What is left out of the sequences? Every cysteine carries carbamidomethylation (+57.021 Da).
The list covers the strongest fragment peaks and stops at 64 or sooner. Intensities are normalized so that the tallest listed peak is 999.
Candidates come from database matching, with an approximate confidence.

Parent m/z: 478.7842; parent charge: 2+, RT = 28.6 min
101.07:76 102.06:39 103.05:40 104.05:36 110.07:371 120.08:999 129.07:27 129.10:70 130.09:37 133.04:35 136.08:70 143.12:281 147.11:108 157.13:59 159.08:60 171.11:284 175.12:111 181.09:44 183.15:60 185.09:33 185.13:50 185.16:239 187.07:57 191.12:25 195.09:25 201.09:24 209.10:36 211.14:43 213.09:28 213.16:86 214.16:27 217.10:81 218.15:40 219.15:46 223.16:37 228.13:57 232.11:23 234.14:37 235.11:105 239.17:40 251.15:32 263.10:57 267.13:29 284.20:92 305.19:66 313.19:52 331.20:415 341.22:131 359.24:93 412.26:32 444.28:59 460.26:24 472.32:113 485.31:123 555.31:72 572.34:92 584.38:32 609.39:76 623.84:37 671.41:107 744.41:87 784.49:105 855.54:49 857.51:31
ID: VLCVPLGAK [probable, 90%]
Formula: C43H77N11O11S
Intensity explained: 14%
Bond coverage: 5 of 8
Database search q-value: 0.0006
Neutral mass: 955.554 Da
Order taken from the database: V1-L2, P5-G7
Identified fragments:
147.11 → y1
218.15 → y2
485.31 → y5
584.38 → y6
744.41 → y7
213.16 → b2
129.10 → y1-H2O
130.09 → y1-NH3
185.16 → a2
133.04 → imm. C(cam)

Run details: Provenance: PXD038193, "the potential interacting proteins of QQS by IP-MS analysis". The analysed material came from Arabidopsis thaliana. The study looks for proteins that interact with QQS in Arabidopsis anthers at flower stages 12-15. Anthers from plants overexpressing tagged QQS (35S:QQS-Flag or 35S:QQS-GFP) and from wild type were immunoprecipitated with anti-FLAG or anti-GFP and analysed by MS. Wild type serves as the background control for each tag. The sample: material: anthers; time: flower stage 12-15; genotype: QQS overexpression (35S:QQS-GFP); extract: anti-GFP immunoprecipitation. Protease: trypsin. Spectra were acquired by HCD fragmentation; the instrument was LTQ.